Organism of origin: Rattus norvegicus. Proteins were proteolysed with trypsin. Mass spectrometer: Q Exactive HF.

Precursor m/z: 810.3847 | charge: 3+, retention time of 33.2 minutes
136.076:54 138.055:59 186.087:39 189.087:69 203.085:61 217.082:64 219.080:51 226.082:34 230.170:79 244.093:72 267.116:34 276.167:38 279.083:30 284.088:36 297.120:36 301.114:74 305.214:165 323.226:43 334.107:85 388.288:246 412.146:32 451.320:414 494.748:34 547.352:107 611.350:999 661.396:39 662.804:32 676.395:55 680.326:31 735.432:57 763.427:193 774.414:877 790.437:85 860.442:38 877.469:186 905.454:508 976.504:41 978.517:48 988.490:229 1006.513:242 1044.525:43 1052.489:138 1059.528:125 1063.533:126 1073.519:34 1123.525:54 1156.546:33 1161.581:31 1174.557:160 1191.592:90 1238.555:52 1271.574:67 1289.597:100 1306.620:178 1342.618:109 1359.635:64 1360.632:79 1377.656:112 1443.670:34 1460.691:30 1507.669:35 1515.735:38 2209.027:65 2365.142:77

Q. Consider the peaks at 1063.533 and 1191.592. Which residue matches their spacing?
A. The gap amounts to 128.059; the matching residue is glutamine (Q) at residue mass 128.059.

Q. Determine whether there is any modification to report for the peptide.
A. Yes. The peptide carries the following: a TMTpro tag on K4, oxidation on M11, carbamidomethylation on C14 and a TMTpro tag on K15.

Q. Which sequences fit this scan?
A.
1. SENK(+304.21)NEGQDAM(+15.99)MYC(+57.02)K(+304.21) | 95%

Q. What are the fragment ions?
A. 451.320 = y1, 611.350 = y2, 774.414 = y3, 905.454 = y4, 1052.489 = y5, 1123.525 = y6, 1238.555 = y7, 217.082 = b2, 763.427 = b4, 877.469 = b5, 1006.513 = b6, 1063.533 = b7, 1191.592 = b8, 1306.620 = b9, 1377.656 = b10, 988.490 = y5-CH4SO, 1059.528 = y6-CH4SO, 860.442 = b5-NH3, 1174.557 = b8-NH3, 1289.597 = b9-NH3, 1359.635 = b10-H2O, 1360.632 = b10-NH3, 680.326 = b10-H2O++, 1460.691 = b11-CH4SO, 1507.669 = b11-NH3, 189.087 = a2, 735.432 = a4, 978.517 = a6, 186.087 = int(GQ), 219.080 = int(AM(+15.99)), 226.082 = int(EN-H2O), 244.093 = int(EN), 279.083 = int(M(+15.99)M), 301.114 = int(NEG), 334.107 = int(DAM(+15.99)), 547.352 = int(NK(+304.21)), 661.396 = int(NK(+304.21)N), 676.395 = int(ENK(+304.21)), 790.437 = int(ENK(+304.21)N), 136.076 = immonium Y, 305.214 = cleaved tag